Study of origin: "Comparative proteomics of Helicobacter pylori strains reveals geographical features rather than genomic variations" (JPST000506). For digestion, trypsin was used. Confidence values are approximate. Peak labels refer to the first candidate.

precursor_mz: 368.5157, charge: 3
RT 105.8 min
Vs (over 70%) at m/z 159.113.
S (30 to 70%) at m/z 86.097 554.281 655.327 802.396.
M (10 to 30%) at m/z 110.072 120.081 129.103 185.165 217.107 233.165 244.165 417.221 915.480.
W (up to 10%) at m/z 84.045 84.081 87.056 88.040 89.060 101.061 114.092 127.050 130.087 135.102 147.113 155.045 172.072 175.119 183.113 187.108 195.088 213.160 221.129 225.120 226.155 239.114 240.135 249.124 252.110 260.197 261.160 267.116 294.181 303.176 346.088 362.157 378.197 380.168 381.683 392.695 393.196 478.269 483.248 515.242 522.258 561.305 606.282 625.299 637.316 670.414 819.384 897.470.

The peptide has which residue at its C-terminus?
Lysine, symbol K.

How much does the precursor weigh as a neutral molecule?
(m/z − 1.00728) × 3 = 1102.525 Da.

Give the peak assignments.
84.081 is imm. K-NH3, 86.097 is imm. L/I, 87.056 is imm. N, 110.072 is imm. H, 120.081 is imm. F, 129.103 is y1-H2O+, 130.087 is y1-NH3+, 147.113 is y1+, 155.045 is b2-NH3+, 172.072 is b2+, 294.181 is y2+, 381.683 is y6++, 478.269 is y4+, 515.242 is y9-NH3++, 561.305 is y5-CH4SO+, 625.299 is y5+, 819.384 is y7+

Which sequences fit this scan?
GNIGHM[Oxidation]PSFK
Assignment confidence: 99%
Probable second peptide in the scan: SVIFTHNQR (3+), giving 175.119 is y1+, 187.108 is b2+, 303.176 is y2+, 417.221 is y3+, 554.281 is y4+, 655.327 is y5+, 802.396 is y6+, 915.480 is y7+